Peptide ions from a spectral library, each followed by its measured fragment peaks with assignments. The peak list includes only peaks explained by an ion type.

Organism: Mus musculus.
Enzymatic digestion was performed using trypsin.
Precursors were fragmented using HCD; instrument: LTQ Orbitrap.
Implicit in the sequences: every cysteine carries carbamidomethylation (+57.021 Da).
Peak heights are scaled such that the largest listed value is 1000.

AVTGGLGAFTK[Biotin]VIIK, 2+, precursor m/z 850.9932
120.0810, 263 imm. F
129.1024, 234 y1-H2O
130.0865, 176 y1-NH3
143.1180, 1000 a2
147.1129, 502 y1
171.1128, 593 b2
216.0978, 800 int TGG
228.1337, 169 int GGL
244.1650, 286 a3
260.1969, 337 y2
272.1600, 121 b3
301.1868, 239 a4
329.1815, 202 b4
358.2086, 139 a5
368.1917, 135 b5-H2O
373.2804, 308 y3
386.2027, 246 b5
472.3497, 331 y4
481.2768, 108 b6-H2O
555.2956, 319 int TK[Biotin]V
567.3320, 200 int K[Biotin]VI
603.2941, 207 int FTK[Biotin]
668.3792, 110 int TK[Biotin]VI
702.3638, 162 int FTK[Biotin]V
826.5176, 226 y5
927.5688, 373 y6
928.5728, 395 y6 iso1
1074.6342, 401 y7
1075.6405, 520 y7 iso1
1145.6761, 133 y8
1202.6960, 510 y9
Confidence in the match: probable

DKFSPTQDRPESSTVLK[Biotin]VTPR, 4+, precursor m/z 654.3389
120.0809, 130 imm. F
173.1286, 104 int TV-CO
175.1191, 304 y1
201.1234, 147 int TV
226.1186, 207 b2-H2O
244.1291, 186 b2
255.1453, 123 y2-NH3
272.1718, 780 y2
373.1877, 182 b3-H2O
373.2196, 842 y3
391.1976, 252 b3
413.7334, 133 y5(2+)
468.2625, 71 int LK[Biotin]
470.2761, 194 y6(2+)
472.2878, 1000 y4
478.2303, 174 b4
729.3356, 85 b13-H2O(2+)
729.8384, 103 b13-H2O(2+) iso1
779.8607, 278 b14-H2O(2+)
780.3602, 297 b14-H2O(2+) iso1
788.8657, 196 b14(2+)
826.4606, 744 y5
829.3927, 142 b15-H2O(2+)
838.3998, 252 b15(2+)
894.9424, 199 b16(2+)
939.5445, 517 y6
Confidence in the match: probable

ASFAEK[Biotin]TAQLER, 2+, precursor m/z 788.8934
120.0809, 653 imm. F
155.0812, 42 int TA-H2O
173.0919, 43 int TA
175.1188, 328 y1
191.1178, 76 int FA-CO
201.0868, 92 int AE
207.1125, 77 int SF-CO
219.1128, 81 int FA
235.1074, 71 int SF
288.1339, 329 b3-H2O
304.1612, 231 y2
306.1445, 164 b3
377.1816, 62 b4
417.2452, 326 y3
438.2174, 67 int K[Biotin]T-H2O
456.2263, 39 int K[Biotin]T
466.2113, 142 int EK[Biotin]-H2O
484.2222, 116 int EK[Biotin]
527.2893, 46 y4-H2O
528.2748, 59 y4-NH3
536.2842, 130 y7(2+)
537.2480, 92 int AEK[Biotin]-H2O
545.3043, 263 y4
555.2583, 130 int AEK[Biotin]
591.8000, 38 y8-H2O(2+)
592.2968, 53 y8-NH3(2+)
616.3405, 547 y5
627.3173, 37 y9-H2O(2+)
636.3234, 71 y9(2+)
699.3810, 41 y6-H2O
700.3647, 56 y6-NH3
717.3882, 1000 y6
1053.5492, 40 y7-H2O
1054.5253, 116 y7-NH3
1071.5608, 601 y7
1182.5939, 128 y8-H2O
1200.6025, 617 y8
1271.6398, 442 y9
1418.7068, 69 y10
Confidence in the match: probable

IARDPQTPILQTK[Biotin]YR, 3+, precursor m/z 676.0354
136.0759, 1000 imm. Y
157.1336, 48 a2
175.1189, 67 y1
183.1493, 187 int PI-CO
211.1441, 99 int PI
226.1185, 79 int PQ
338.1821, 146 y2
382.7053, 61 b7-H2O(2+)
431.2334, 72 b8-H2O(2+)
440.2373, 78 b8(2+)
456.2574, 149 b4
681.3705, 146 b6
692.3549, 128 y3
754.4230, 108 a7
764.4090, 113 b7-H2O
776.3773, 46 y4-NH3
782.4167, 207 b7
793.4026, 328 y4
903.4481, 84 y5-H2O
904.4399, 101 y5-NH3
921.4612, 352 y5
964.5565, 125 a9
992.5566, 112 b9
1034.5466, 327 y6
1147.6368, 50 y7
1244.6815, 130 y8
1245.6849, 146 y8 iso1
Confidence in the match: probable